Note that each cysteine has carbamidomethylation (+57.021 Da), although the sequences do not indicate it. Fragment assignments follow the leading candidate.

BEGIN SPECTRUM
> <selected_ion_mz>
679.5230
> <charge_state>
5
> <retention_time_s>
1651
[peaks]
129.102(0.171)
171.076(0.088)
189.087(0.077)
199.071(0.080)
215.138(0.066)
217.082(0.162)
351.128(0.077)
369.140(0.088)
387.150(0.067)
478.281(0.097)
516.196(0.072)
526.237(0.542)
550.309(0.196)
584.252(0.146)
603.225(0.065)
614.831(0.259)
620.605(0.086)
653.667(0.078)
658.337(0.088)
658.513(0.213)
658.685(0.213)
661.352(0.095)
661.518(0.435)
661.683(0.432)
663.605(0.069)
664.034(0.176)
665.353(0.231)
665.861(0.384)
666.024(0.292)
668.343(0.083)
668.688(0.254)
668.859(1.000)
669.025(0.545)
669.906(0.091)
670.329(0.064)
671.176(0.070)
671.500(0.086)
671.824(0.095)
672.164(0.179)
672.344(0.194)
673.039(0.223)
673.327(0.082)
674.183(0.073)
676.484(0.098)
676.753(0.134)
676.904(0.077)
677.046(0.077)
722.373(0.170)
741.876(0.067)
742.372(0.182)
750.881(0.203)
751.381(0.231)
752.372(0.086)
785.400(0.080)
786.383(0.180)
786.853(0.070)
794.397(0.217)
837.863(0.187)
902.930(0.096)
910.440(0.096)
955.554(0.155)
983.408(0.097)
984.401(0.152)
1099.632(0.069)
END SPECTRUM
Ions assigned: 129.102 -> y1-H2O; 189.087 -> a2; 199.071 -> b2-H2O; 217.082 -> b2; 387.150 -> b4-H2O; 478.281 -> y9^2+; 516.196 -> b5-H2O; 550.309 -> y11^2+; 603.225 -> b6-H2O; 614.831 -> y12^2+; 665.353 -> y13^2+; 722.373 -> y14^2+; 741.876 -> y15-H2O^2+; 742.372 -> y15-NH3^2+; 750.881 -> y15^2+; 751.381 -> y15^2+ M+1; 785.400 -> y16-H2O^2+; 786.853 -> b16-H2O^2+; 794.397 -> y16^2+; 955.554 -> y9
Interpretation: ESSTESSQSAKPVSGQDTSGNTEGSPAAEKAQLK
Est. probability: 0.60
Observed mass: 3392.579 Da

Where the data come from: The sample analysed here came from Homo sapiens. The enzyme used for digestion was trypsin. Tandem mass spectra were obtained by HCD.